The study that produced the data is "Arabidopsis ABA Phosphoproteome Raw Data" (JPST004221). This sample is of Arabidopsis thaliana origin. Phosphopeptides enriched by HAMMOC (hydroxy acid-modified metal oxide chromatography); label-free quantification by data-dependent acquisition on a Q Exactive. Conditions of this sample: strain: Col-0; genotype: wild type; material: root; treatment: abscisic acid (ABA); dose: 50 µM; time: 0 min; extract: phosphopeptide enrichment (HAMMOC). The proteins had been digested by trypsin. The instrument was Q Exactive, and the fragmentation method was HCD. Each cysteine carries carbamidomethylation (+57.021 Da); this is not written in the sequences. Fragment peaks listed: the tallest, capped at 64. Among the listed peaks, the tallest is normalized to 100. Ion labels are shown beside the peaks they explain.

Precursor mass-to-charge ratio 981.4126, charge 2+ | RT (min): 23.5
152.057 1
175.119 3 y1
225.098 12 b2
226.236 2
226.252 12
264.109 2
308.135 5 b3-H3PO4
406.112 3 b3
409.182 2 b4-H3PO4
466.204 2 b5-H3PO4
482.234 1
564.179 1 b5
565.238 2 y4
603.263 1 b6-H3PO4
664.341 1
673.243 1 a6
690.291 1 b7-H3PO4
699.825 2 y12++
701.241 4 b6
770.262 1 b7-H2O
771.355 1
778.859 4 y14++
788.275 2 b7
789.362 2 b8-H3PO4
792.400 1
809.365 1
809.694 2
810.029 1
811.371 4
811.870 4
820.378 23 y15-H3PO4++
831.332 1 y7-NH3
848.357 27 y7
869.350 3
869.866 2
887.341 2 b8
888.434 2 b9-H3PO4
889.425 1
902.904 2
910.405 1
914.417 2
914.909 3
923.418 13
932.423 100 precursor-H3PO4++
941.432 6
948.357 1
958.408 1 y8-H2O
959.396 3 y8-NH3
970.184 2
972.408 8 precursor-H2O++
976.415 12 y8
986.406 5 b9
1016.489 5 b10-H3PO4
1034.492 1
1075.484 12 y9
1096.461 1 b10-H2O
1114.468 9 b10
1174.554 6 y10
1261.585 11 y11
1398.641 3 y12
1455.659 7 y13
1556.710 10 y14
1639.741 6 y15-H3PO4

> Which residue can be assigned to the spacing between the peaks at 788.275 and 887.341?
gap=99.066; residue=valine (V); residue mass=99.068

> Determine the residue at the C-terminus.
Residue: arginine (R).

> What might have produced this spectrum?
{"SHT[Phospho]TGHSVVQPGECTER": "near certain, 99%"}